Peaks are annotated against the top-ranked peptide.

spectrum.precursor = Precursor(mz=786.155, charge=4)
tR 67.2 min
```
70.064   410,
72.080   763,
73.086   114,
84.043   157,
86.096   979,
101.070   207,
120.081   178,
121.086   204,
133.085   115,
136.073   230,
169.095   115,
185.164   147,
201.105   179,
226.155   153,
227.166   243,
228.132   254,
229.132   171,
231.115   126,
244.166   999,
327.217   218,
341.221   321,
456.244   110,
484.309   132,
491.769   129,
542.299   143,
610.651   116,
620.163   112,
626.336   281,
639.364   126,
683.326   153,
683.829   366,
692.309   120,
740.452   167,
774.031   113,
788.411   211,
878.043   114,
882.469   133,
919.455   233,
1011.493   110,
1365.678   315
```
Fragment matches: {"immonium P": 70.064, "immonium V": 72.080, "immonium L/I": 86.096, "immonium F": 120.081, "immonium Y": 136.073, "y2-18": 226.155, "b2": 228.132, "y2": 244.166, "b3": 341.221, "internal INLD": 456.244, "y13^2+": 683.326, "y9": 919.455, "y26^2+": 1365.678}
Top hit: INIAEVVGVQVINLDQAPEGYGEFDAGVPK (60%)

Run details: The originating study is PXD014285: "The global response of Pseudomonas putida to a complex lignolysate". The sample was prepared from Pseudomonas putida KT2440. Sample conditions: strain: KT2440; material: cell pellet; time: 10 hours. Enzymatic digestion was performed using trypsin. The data come from 6550 iFunnel Q-TOF LC/MS.